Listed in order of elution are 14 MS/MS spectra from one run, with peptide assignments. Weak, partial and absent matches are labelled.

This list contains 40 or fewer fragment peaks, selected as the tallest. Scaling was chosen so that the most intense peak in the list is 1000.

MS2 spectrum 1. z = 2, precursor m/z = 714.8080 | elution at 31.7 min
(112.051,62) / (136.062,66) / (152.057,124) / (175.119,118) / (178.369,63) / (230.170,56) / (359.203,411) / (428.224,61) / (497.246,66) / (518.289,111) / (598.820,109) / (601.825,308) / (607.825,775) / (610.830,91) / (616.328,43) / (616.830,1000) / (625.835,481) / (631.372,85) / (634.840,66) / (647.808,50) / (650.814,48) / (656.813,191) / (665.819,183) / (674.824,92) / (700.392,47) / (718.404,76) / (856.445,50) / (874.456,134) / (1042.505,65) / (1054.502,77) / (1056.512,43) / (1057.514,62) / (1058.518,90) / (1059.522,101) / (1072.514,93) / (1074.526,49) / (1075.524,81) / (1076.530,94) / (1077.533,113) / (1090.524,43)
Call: (tmtpro)-S(ph)GSISSS(ph)PSR
Match probability: 50%
Not ruled out: (tmtpro)-SGS(ph)ISSS(ph)PSR, probability 35%; (tmtpro)-SGSIS(ph)SS(ph)PSR, probability 5%
The doubt is over which residue is modified.
Annotated peaks, taking the likeliest candidate:
175.12: y1
359.20: y3
428.22: y4-H3PO4
518.29: b3-H3PO4
631.37: b4-H3PO4
665.82: precursor-H3PO4²⁺
718.40: b5-H3PO4

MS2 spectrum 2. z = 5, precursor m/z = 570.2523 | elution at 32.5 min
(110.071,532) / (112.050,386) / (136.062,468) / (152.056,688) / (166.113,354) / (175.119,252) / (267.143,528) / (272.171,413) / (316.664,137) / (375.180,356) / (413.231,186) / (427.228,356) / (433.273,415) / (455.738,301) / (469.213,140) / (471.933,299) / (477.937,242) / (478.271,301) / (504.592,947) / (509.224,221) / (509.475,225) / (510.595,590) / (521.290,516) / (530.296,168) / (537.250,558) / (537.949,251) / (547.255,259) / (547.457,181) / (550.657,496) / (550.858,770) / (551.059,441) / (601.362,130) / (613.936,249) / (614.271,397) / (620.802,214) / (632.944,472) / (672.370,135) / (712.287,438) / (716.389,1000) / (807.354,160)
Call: (tmtpro)-GAPADHGPEGS(ph)GGERHSDTDSDRR
Match probability: 50%
Not ruled out: (tmtpro)-GAPADHGPEGSGGERHS(ph)DTDSDRR, probability 35%; other, probability 15%
The doubt is over which residue is modified.
Annotated peaks, taking the likeliest candidate:
110.07: H immonium
166.11: y2²⁺
175.12: y1
267.14: y4²⁺
375.18: y6²⁺
427.23: b6²⁺
433.27: b2
455.74: b7²⁺
550.66: precursor-H3PO4⁵⁺
550.86: precursor-H3PO4⁵⁺ M+1
551.06: precursor-H3PO4⁵⁺ M+2
601.36: b4
614.27: y10-NH3²⁺
632.94: b16³⁺
716.39: b5
807.35: y15-H3PO4²⁺

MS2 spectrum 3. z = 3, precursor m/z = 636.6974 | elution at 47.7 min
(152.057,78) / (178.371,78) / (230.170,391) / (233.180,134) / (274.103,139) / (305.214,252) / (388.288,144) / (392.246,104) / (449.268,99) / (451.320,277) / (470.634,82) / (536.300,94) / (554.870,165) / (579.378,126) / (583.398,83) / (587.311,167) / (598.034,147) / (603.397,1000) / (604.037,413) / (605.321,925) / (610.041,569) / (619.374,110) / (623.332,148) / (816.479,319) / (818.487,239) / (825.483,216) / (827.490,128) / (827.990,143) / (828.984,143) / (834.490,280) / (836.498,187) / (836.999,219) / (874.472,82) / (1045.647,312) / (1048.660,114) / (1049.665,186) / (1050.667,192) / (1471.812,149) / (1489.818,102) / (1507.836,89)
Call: (tmtpro)-SGSS(ph)PPK(tmtpro)QK(tmtpro)
Match probability: 99%
Not ruled out: none
Annotated peaks:
305.21: tag ion
392.25: b1
449.27: b2
451.32: y1
536.30: b3
554.87: y4²⁺
579.38: y2
603.40: y5²⁺
604.04: precursor-H3PO4³⁺
605.32: b4-H3PO4

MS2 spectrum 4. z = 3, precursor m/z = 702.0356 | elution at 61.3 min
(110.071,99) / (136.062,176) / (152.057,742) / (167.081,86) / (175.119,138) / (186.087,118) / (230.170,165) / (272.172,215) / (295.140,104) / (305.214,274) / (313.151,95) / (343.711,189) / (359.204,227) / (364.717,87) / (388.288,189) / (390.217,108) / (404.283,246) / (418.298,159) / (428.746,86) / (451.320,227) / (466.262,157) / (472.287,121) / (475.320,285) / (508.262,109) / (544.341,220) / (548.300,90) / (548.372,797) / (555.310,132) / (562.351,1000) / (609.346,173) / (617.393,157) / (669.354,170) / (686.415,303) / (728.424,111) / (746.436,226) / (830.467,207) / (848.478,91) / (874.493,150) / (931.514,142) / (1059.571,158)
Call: (tmtpro)-VASPSQGQVGSSS(ph)PK(tmtpro)
Match probability: 90%
Not ruled out: (tmtpro)-VASPSQGQVGS(ph)SSPK(tmtpro), probability 5%; (tmtpro)-VASPSQGQVGSS(ph)SPK(tmtpro), probability 5%
The doubt is over which residue is modified.
Annotated peaks, taking the likeliest candidate:
186.09: int QG
295.14: int PSQ-H2O
305.21: tag ion
313.15: int PSQ
404.28: b1
451.32: y1
475.32: b2
544.34: b3-H2O
548.37: y2
562.35: b3
617.39: y3-H3PO4
728.42: b5-H2O
746.44: b5
848.48: y6-H3PO4
874.49: b6
931.51: b7
1059.57: b8

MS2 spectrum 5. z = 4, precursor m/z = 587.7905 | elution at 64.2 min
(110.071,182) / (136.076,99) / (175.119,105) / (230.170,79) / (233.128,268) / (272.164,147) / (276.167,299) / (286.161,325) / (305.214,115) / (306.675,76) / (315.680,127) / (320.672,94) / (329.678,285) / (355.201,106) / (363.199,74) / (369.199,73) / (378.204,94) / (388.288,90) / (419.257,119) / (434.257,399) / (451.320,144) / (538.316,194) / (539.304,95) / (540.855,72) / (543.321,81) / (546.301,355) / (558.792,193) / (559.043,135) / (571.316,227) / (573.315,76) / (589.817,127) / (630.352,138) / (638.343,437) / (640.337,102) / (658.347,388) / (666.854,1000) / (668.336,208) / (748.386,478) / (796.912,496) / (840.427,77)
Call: (tmtpro)-EHSPYGPSPLGRPPS(ph)ETR
Match probability: 95%
Not ruled out: none
Annotated peaks:
110.07: H immonium
136.08: Y immonium
175.12: y1
276.17: y2
286.16: b2²⁺
305.21: tag ion
320.67: b3-H2O²⁺
329.68: b3²⁺
369.20: b4-H2O²⁺
378.20: b4²⁺
434.26: b1
543.32: a2
546.30: y10-H3PO4²⁺
571.32: b2
589.82: y11-H3PO4²⁺
630.35: a3
638.34: y12-H3PO4²⁺
640.34: b3-H2O
658.35: b3
666.85: y13-H3PO4²⁺
668.34: y6-H3PO4
748.39: y14-H3PO4²⁺
796.91: y15-H3PO4²⁺
840.43: y16-H3PO4²⁺

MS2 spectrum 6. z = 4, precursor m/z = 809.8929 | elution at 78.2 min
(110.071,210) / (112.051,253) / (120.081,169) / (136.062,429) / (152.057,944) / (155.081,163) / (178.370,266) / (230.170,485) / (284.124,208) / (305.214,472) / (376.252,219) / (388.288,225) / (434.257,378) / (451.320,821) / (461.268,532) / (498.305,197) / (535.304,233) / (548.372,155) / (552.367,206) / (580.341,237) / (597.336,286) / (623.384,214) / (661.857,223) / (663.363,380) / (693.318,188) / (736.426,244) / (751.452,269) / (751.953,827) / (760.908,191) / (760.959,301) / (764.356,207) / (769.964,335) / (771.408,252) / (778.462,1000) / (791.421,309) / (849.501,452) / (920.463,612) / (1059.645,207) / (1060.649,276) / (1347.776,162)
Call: (tmtpro)-ETQQEPGEES(ph)PVPSEEHLAPETK(tmtpro)
Match probability: 90%
Not ruled out: none
Annotated peaks:
110.07: H immonium
284.12: int EPG
305.21: tag ion
434.26: b1
451.32: y1
535.30: b2
552.37: y2
663.36: b3
693.32: int PSEEHL
771.41: y11²⁺
778.46: y4
791.42: b4
849.50: y5
920.46: b5

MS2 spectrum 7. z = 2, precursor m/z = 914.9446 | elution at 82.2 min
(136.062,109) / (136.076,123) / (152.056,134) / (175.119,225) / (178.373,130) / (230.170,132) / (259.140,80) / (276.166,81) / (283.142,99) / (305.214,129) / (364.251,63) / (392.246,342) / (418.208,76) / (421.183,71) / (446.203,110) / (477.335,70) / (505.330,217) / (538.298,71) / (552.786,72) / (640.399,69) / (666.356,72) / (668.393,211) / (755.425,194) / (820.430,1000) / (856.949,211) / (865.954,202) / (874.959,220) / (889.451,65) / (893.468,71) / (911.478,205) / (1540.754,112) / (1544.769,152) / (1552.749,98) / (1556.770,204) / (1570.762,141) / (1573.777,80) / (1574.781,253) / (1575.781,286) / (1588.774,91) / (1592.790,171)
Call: (tmtpro)-SLYSSS(ph)PGGAYVTR
Match probability: 98%
Not ruled out: none
Annotated peaks:
136.08: Y immonium
175.12: y1
259.14: y2-NH3
276.17: y2
283.14: int PGGA
305.21: tag ion
364.25: a1
392.25: b1
446.20: int PGGAY
477.34: a2
505.33: b2
538.30: y4
640.40: a3
666.36: y6
668.39: b3
755.43: b4
820.43: y8
865.95: precursor-H3PO4²⁺
889.45: y9-H3PO4
911.48: b6-H3PO4

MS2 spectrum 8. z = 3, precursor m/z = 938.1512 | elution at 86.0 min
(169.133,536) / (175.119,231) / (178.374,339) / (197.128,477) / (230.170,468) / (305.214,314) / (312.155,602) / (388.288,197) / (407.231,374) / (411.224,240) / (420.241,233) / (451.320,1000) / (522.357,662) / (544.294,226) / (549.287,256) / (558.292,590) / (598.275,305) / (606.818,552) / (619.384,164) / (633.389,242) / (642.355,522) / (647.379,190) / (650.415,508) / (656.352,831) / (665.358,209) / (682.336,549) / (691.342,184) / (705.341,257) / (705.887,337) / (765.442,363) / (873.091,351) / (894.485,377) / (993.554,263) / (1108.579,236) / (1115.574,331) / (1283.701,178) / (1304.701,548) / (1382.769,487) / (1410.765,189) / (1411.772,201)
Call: (tmtpro)-GREPS(ph)SSQPVVPVDVEDQAK(tmtpro)
Match probability: 90%
Not ruled out: (tmtpro)-GREPSSS(ph)QPVVPVDVEDQAK(tmtpro), probability 5%
The doubt is over which residue is modified.
Annotated peaks, taking the likeliest candidate:
169.13: int PV-CO
197.13: int PV
305.21: tag ion
312.16: int PVD
407.23: b5-H3PO4²⁺
411.22: int VPVD
451.32: y1
522.36: y2
558.29: b8-H3PO4²⁺
598.28: b8-H2O²⁺
606.82: b9-H3PO4²⁺
619.38: a3
633.39: y3-NH3
647.38: b3
650.42: y3
656.35: b10-H3PO4²⁺
705.34: b10²⁺
705.89: b11-H3PO4²⁺
765.44: y4
894.49: y5
993.55: y6
1108.58: y7
1115.57: b8-H3PO4
1304.70: y9
1410.77: b11-H3PO4
1411.77: b11-H3PO4 M+1

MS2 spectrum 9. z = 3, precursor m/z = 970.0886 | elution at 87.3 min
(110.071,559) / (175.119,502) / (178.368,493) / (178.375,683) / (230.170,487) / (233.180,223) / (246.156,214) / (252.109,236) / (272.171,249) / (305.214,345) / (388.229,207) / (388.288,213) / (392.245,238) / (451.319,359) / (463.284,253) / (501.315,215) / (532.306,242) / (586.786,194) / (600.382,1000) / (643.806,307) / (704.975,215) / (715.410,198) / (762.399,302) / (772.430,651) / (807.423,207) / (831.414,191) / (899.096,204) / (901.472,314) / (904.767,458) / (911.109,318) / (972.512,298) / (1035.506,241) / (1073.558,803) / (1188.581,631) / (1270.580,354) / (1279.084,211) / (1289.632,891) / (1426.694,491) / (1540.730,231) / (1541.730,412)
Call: (tmtpro)-SAS(ph)TES(ph)GFHNHTDTAEGDVLAAAR
Match probability: 80%
Not ruled out: (tmtpro)-SAST(ph)ES(ph)GFHNHTDTAEGDVLAAAR, probability 10%; (tmtpro)-SAS(ph)T(ph)ESGFHNHTDTAEGDVLAAAR, probability 5%
The doubt is over which residue is modified.
Annotated peaks, taking the likeliest candidate:
110.07: H immonium
175.12: y1
246.16: y2
252.11: int HN
305.21: tag ion
388.23: y4
392.25: b1
463.28: b2
501.32: y5
532.31: b3-H3PO4
600.38: y6
715.41: y7
762.40: b5-H3PO4
772.43: y8
901.47: y9
972.51: y10
1073.56: y11
1188.58: y12
1289.63: y13
1426.69: y14
1540.73: y15
1541.73: y15 M+1

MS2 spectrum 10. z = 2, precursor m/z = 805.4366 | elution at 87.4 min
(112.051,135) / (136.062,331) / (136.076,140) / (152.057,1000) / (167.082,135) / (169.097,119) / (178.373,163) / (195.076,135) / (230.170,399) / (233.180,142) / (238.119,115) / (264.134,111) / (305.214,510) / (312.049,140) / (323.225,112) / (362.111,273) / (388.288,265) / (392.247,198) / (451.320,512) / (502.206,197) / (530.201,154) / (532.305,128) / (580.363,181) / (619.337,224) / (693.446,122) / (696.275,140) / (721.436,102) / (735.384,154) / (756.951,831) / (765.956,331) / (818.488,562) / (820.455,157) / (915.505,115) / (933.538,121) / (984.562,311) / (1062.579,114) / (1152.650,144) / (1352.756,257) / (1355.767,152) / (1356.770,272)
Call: (tmtpro)-SAS(ph)SSLLEK(tmtpro)
Match probability: 70%
Not ruled out: (tmtpro)-SASS(ph)SLLEK(tmtpro), probability 15%; (tmtpro)-SASSS(ph)LLEK(tmtpro), probability 5%
The doubt is over which residue is modified.
Annotated peaks, taking the likeliest candidate:
305.21: tag ion
392.25: b1
451.32: y1
532.31: b3-H3PO4
580.36: y2
619.34: b4-H3PO4
693.45: y3

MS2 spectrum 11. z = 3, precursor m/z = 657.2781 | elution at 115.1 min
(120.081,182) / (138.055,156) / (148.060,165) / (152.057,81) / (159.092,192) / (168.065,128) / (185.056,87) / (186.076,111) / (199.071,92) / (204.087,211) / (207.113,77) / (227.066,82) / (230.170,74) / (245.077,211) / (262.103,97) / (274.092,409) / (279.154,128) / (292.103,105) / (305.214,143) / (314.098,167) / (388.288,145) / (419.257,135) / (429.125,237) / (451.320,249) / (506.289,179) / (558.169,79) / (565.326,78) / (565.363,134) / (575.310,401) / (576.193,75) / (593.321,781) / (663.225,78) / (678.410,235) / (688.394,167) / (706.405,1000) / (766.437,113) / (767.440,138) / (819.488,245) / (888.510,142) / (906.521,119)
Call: (tmtpro)-NSSLLSFDS(ph)EDENE
Match probability: 90%
Not ruled out: (tmtpro)-NSSLLS(ph)FDSEDENE, probability 10%
The doubt is over which residue is modified.
Annotated peaks, taking the likeliest candidate:
120.08: F immonium
148.06: y1
245.08: y2-NH3
262.10: y2
305.21: tag ion
419.26: b1
506.29: b2
565.33: a3
575.31: b3-H2O
593.32: b3
678.41: a4
688.39: b4-H2O
706.41: b4
819.49: b5
888.51: b6-H2O
906.52: b6

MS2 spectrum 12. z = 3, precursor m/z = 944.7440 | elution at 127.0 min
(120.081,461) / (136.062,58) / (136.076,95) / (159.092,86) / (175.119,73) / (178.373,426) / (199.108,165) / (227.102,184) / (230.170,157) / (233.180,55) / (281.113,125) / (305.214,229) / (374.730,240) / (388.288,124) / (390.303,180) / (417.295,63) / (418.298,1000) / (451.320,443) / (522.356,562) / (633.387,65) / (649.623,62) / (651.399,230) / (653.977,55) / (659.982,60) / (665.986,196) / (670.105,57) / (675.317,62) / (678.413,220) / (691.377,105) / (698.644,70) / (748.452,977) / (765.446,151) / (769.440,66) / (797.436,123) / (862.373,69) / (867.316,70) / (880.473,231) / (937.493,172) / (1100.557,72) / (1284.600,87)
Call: (tmtpro)-LPYSDGYS(ph)DAS(ph)DDSFPEAK(tmtpro)
Match probability: 45%
Not ruled out: (tmtpro)-LPYSDGYS(ph)DASDDS(ph)FPEAK(tmtpro), probability 30%; (tmtpro)-LPYSDGYSDAS(ph)DDS(ph)FPEAK(tmtpro), probability 25%
The doubt is over which residue is modified.
Annotated peaks, taking the likeliest candidate:
120.08: F immonium
136.08: Y immonium
199.11: int PE-CO
227.10: int PE
305.21: tag ion
374.73: y4²⁺
390.30: a1
418.30: b1
451.32: y1
522.36: y2
633.39: y3-H2O
651.40: y3
678.41: b3
748.45: y4
765.45: b4
880.47: b5
937.49: b6
1100.56: b7
1284.60: b9-H3PO4

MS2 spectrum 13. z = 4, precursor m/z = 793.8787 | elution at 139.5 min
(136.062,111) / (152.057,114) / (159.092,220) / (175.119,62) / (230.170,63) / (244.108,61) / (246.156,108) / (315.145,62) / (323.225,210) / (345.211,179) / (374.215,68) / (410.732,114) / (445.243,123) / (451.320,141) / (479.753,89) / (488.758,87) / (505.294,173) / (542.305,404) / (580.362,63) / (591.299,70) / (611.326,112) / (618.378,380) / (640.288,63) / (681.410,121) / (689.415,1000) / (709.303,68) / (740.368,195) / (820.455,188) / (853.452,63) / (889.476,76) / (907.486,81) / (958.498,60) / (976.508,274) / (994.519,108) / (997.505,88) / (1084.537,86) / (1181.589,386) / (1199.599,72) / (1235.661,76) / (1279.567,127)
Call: (tmtpro)-AELAMSSLAGWQNETPSGSLES(ph)PAQAR
Match probability: 99%
Not ruled out: none
Annotated peaks:
159.09: W immonium
175.12: y1
244.11: int GW
246.16: y2
315.15: int WQ
374.22: y3
505.29: b2
542.31: y5
591.30: y12-H3PO4²⁺
611.33: y6-H3PO4
618.38: b3
640.29: y12²⁺
689.42: b4
709.30: y6
740.37: y7-H3PO4
820.46: b5
853.45: y8-H3PO4
889.48: b6-H2O
907.49: b6
976.51: b7-H2O
994.52: b7
997.51: y10-H3PO4
1084.54: y11-H3PO4
1181.59: y12-H3PO4
1235.66: b10
1279.57: y12

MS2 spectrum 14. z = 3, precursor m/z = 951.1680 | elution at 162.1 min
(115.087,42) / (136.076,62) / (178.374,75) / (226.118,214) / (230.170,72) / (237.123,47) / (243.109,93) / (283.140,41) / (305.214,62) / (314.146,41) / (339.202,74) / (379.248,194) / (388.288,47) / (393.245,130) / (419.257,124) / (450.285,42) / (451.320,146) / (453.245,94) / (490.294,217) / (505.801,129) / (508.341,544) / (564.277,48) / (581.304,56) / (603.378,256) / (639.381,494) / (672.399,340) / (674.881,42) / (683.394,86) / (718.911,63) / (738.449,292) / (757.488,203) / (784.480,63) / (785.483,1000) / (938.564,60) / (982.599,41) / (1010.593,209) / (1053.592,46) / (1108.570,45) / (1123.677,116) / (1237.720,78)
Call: (tmtpro)-NAIS(ph)LPQLNQATYDSLVMGK(tmtpro)
Match probability: 99%
Not ruled out: none
Annotated peaks:
136.08: Y immonium
226.12: int PQ
243.11: int NQ
305.21: tag ion
314.15: int NQA
339.20: int LPQ
419.26: b1
451.32: y1
453.25: int PQLN
490.29: b2
508.34: y2
581.30: int PQLNQ
603.38: b3
639.38: y3
672.40: b4-H3PO4
738.45: y4
785.48: b5-H3PO4
938.56: y6
1010.59: b7-H3PO4
1053.59: y7
1108.57: b7
1123.68: b8-H3PO4
1237.72: b9-H3PO4

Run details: Sample from Mus musculus. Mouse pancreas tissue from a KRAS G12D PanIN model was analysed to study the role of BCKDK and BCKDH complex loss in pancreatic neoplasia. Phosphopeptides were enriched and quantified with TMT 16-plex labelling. Sample details: material: pancreas tissue; extract: phosphopeptide enrichment (Fe-NTA). The proteins had been digested by trypsin. Fragment spectra were generated by HCD and measured on Orbitrap Fusion Lumos.